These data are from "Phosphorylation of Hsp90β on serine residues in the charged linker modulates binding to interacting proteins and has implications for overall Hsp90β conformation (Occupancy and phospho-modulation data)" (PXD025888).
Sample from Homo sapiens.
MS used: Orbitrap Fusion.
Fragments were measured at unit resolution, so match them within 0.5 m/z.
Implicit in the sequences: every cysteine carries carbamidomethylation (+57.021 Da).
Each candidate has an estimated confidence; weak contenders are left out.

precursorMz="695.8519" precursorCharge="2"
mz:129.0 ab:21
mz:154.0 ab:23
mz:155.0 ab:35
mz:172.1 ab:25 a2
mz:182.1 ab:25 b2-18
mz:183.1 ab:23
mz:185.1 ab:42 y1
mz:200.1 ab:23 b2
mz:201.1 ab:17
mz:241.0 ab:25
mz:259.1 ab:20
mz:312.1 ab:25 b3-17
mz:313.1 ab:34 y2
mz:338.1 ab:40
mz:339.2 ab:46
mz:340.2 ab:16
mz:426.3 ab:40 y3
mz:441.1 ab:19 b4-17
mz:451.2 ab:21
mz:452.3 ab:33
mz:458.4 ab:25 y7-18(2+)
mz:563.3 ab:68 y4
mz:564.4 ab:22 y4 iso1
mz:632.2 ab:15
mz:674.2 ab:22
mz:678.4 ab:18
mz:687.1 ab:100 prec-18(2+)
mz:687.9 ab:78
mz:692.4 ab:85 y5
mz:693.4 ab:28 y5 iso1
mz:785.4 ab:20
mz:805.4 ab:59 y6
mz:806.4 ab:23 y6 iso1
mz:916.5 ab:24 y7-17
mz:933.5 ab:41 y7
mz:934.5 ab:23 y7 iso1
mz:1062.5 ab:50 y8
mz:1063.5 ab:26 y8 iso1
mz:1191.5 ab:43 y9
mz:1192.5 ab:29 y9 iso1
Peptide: QAEEQIEHLQR[Label:13C(6)15N(4)] (prob. 99%)
Share of listed intensity explained: 65%
Protein's organism: Homo sapiens
Precursor neutral mass: 1389.689 Da